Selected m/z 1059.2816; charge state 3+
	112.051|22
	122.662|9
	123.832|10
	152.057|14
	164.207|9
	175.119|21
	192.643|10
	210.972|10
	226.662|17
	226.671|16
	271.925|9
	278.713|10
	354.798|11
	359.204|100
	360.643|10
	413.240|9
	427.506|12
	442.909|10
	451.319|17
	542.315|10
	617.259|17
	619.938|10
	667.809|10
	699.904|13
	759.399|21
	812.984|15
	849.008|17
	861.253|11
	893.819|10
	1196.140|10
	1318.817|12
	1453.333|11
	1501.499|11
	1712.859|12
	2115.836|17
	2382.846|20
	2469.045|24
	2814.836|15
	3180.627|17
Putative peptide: (+304.21)-QIGSVIRNPEILAIAPVLLDALTDPSR
Assignment confidence: 60%
Lower-ranked matches: none
Neutral mass: 3174.823 Da
Identified fragments: 359.204 -> y3+; 759.399 -> y7+; 175.119 -> y1+; 812.984 -> b12++; 699.904 -> b10++; 413.240 -> internal LLDA

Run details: Sample origin: Homo sapiens. Sample details: strain: LNCaP; material: nuclear lysate. The proteins were cleaved with trypsin. Note that the data were acquired on Orbitrap Exploris 480 with HCD fragmentation.